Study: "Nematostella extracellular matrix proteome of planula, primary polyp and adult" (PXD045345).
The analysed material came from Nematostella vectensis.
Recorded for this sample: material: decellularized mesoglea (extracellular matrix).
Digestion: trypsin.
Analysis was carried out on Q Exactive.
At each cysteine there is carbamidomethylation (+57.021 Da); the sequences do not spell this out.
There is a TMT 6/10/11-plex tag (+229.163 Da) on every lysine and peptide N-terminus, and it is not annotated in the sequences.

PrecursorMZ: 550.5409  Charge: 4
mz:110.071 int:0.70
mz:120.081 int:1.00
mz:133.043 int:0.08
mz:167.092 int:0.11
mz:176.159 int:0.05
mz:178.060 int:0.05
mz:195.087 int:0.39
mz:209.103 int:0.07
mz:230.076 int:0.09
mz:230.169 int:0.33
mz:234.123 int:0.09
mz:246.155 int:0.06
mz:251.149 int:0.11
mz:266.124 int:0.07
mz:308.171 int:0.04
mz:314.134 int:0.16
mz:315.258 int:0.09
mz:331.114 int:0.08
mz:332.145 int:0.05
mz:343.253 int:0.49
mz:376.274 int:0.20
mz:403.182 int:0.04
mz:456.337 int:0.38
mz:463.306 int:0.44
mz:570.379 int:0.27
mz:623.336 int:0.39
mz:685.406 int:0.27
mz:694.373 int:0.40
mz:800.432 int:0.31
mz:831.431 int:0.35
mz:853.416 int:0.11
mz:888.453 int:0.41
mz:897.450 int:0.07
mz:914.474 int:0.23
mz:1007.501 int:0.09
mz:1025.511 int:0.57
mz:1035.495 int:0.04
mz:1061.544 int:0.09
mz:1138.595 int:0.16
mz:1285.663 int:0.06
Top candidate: LLNDDNFIHGHACSK, probability 0.99
Modified residues: only the fixed ones | Elemental formula: C90[13C]8H153N25[15N]2O28S | Precursor mass error: +1.7 ppm | Intensity explained: 93% | Bonds covered: 14 of 14 | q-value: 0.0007 | Observed mass: 2198.134 Da
Fragment annotation: 376.274 [y_1], 463.306 [y_2], 623.336 [y_3], 694.373 [y_4], 831.431 [y_5], 888.453 [y_6], 1025.511 [y_7], 1138.595 [y_8], 1285.663 [y_9], 343.253 [b_1], 456.337 [b_2], 570.379 [b_3], 685.406 [b_4], 800.432 [b_5], 914.474 [b_6], 1061.544 [b_7], 1007.501 [y_7-H2O], 897.450 [b_6-NH3], 315.258 [a_1], 167.092 [internal HG-CO], 195.087 [internal HG], 209.103 [internal HA], 230.076 [internal ND], 251.149 [internal IH], 266.124 [internal GHA], 308.171 [internal IHG], 332.145 [internal HGH], 403.182 [internal HGHA], 110.071 [Imm-H], 120.081 [Imm-F], 133.043 [Imm-C(cam)], 230.169 [whole tag]